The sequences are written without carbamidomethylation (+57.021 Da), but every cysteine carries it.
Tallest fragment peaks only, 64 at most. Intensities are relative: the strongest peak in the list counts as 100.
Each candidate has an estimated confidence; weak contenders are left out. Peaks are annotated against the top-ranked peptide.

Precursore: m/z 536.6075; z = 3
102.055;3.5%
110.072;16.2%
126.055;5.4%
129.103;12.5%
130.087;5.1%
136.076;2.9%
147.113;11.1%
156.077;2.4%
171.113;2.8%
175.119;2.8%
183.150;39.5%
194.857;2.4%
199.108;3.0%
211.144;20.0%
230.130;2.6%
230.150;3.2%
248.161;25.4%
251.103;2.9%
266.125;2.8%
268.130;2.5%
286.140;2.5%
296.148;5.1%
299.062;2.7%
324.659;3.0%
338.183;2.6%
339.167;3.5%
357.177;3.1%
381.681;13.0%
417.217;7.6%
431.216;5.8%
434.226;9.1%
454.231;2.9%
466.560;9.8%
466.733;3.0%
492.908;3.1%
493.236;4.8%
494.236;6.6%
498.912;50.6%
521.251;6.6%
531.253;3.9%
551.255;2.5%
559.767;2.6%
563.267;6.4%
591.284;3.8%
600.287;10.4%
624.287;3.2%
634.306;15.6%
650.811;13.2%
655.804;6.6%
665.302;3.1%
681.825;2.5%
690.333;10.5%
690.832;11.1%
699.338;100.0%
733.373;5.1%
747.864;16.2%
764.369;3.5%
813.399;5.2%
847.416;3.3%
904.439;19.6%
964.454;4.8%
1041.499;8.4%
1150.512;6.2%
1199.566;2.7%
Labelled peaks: y1+ (147.113) | y2+ (248.161) | y4+ (434.226) | y5+ (563.267) | y6+ (634.306) | y7+ (733.373) | y8+ (847.416) | y9+ (904.439) | y10+ (1041.499) | y10++ (521.251) | y12+ (1199.566) | y12++ (600.287) | y13++ (650.811) | y14++ (699.338) | y14+++ (466.560) | y15++ (747.864) | y15+++ (498.912) | b2+ (211.144) | y1-H2O+ (129.103) | y1-NH3+ (130.087) | y2-H2O+ (230.150) | y12-H2O++ (591.284) | y14-H2O++ (690.333) | a2+ (183.150) | VA internal (171.113) | PT internal (199.108) | AHG internal (266.125) | PTS-H2O internal (268.130) | PTS internal (286.140) | PTSA internal (357.177) | PPTSA internal (454.231) | PTSAH internal (494.236) | PTSAHG internal (551.255) | imm(E) (102.055) | imm(H) (110.072) | y14-H2O++ iso1 (690.832)
Candidate: LPPTSAHGNVAEGETK [0.99]
PTMs: none; Chemical formula: C68H110N20O25; Precursor error: +3.5 ppm; Cleavages seen: 13 of 15; Protein's organism: Homo sapiens; Neutral mass: 1606.801 Da; Order not shown by the fragments: S5-A6, G13-E14

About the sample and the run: Taxon: Homo sapiens. Conditions of this sample: material: blood plasma. The experiment used HCD for fragmentation.